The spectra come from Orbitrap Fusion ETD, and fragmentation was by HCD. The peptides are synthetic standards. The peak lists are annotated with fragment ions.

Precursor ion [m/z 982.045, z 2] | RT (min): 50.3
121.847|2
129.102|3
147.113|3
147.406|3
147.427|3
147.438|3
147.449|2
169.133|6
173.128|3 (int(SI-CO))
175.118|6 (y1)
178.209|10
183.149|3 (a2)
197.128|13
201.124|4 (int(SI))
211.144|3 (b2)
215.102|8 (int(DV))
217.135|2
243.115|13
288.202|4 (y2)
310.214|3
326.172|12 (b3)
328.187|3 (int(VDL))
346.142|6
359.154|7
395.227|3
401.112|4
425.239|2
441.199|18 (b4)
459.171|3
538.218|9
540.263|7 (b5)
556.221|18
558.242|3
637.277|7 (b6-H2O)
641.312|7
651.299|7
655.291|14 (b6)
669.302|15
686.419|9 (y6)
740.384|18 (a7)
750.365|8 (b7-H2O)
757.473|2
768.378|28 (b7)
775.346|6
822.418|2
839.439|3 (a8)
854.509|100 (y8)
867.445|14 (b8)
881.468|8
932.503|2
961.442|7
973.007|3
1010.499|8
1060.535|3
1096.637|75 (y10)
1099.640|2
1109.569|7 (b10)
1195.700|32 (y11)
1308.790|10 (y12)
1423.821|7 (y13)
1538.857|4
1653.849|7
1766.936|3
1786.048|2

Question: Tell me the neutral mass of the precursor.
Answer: From (m/z − 1.00728) × 2 we get 1962.075 Da.

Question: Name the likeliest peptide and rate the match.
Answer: PLDDVDLVLEPAPTSILR (prob. 99%)

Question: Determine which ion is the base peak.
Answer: The signal at m/z 854.509 corresponds to y8, namely the last 8 residues (PAPTSILR), charge 1+.